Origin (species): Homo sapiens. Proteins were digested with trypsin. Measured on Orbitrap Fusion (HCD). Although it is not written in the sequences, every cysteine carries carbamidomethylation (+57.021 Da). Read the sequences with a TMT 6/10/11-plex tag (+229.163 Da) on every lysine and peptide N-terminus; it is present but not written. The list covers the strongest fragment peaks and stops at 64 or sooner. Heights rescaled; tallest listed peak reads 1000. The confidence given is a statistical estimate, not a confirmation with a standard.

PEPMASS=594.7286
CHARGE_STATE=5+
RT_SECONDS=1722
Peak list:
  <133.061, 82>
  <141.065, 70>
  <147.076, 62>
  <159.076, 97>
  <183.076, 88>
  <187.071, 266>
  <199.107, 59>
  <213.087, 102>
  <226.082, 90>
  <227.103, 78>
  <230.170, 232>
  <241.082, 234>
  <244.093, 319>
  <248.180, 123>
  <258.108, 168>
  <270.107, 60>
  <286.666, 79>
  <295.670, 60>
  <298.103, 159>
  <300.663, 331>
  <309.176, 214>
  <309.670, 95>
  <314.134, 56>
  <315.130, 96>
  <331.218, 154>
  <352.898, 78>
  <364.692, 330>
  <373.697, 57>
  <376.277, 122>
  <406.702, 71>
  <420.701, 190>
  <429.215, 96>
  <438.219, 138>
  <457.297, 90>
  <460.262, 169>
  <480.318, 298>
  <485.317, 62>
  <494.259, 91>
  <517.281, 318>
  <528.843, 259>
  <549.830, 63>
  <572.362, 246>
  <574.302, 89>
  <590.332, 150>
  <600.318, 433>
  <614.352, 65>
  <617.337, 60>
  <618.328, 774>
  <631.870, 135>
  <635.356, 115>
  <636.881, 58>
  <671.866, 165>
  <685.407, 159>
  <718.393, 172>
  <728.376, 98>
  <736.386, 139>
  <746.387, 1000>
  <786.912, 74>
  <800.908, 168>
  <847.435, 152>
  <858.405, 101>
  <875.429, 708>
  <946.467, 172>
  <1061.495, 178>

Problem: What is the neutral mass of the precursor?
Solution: The m/z less the proton mass (1.00728), all multiplied by 5, is 2968.607 Da.

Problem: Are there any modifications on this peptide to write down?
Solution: Nope.

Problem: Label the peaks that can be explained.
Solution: 230.17 whole tag, 331.22 b(1), 352.90 y(5)+++, 376.28 y(1), 480.32 y(4)++, 528.84 y(5)++, 549.83 b(6)++, 572.36 y(6)++, 614.35 b(7)++, 636.88 y(7)++, 671.87 b(8)++, 685.41 y(8)++, 736.39 b(9)++, 800.91 b(10)++

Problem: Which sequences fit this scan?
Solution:
#1 TPSPKEEDEEPESPPEKK, very high, 99%

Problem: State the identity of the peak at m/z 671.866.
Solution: m/z 671.866 = b(8)++; the first 8 residues (TPSPKEED), charge 2+.

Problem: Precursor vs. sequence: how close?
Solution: Using the theoretical m/z of 594.7283, one obtains an error of +0.5 ppm.